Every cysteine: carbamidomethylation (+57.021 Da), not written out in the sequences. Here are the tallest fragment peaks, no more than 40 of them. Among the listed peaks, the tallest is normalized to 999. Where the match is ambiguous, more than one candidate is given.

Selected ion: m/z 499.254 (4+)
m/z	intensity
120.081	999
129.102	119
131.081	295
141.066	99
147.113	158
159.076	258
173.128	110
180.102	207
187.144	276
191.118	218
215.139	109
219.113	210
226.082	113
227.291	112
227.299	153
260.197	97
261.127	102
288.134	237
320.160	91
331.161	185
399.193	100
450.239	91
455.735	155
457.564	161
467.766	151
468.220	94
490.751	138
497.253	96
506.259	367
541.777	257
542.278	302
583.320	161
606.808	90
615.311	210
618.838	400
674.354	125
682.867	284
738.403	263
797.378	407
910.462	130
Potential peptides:
#1 ENADSLQASLRPHADELK | 0.90
PTMs: none | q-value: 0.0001 | Protein's organism: Homo sapiens | Neutral mass: 1992.987 Da
Fragment annotation: y_1-H2O (129.102), y_1 (147.113), b_2-H2O (226.082), y_2 (260.197), y_10++ (583.320), y_11++ (618.838), y_12-NH3++ (674.354), y_12++ (682.867)

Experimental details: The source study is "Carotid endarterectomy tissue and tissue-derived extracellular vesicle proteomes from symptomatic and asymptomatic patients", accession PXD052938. Species of origin: Homo sapiens. Tissue was pulverised and extracted in RIPA buffer. EVs were isolated by collagenase digestion, size exclusion chromatography and density gradient ultracentrifugation. Digestion used the PreOmics iST kit (Lys-C/trypsin). Label-free LC-MS/MS was run on an Orbitrap Exploris 480. Proteins were digested with trypsin. Tandem mass spectra were obtained on Orbitrap Exploris 480 by means of HCD fragmentation.